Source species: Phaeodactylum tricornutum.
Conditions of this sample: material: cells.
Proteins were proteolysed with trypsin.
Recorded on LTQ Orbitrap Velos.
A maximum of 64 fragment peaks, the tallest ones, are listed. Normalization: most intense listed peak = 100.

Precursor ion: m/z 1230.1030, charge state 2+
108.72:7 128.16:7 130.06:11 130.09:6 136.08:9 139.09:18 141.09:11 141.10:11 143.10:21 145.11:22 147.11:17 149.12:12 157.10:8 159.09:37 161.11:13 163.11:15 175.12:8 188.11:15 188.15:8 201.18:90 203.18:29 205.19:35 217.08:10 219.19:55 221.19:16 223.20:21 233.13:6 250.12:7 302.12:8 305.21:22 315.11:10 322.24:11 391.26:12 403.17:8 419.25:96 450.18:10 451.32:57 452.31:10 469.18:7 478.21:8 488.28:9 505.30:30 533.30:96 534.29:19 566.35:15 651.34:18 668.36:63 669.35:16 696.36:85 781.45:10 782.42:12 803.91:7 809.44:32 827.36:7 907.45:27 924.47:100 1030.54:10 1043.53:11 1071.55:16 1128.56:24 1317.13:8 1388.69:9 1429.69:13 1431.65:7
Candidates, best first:
  (+304.21)-NNYLDFGWDTFSEDK(+304.21) 0.99
Modified residues: an iTRAQ 8-plex tag on the N-terminus and an iTRAQ 8-plex tag on K15
Formula: C98[13C]14H159N25[15N]2O35
Mass error: +0.5 ppm
Backbone bonds with an ion: 11 of 14
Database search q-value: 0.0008
Observed mass: 2458.191 Da
Annotation: 451.32 [y1], 566.35 [y2], 782.42 [y4], 1030.54 [y6], 419.25 [b1], 533.30 [b2], 696.36 [b3], 809.44 [b4], 924.47 [b5], 1071.55 [b6], 1128.56 [b7], 1429.69 [b9], 907.45 [b5-NH3], 391.26 [a1], 505.30 [a2], 668.36 [a3], 781.45 [a4], 217.08 [int(DT)], 136.08 [imm. Y], 159.09 [imm. W]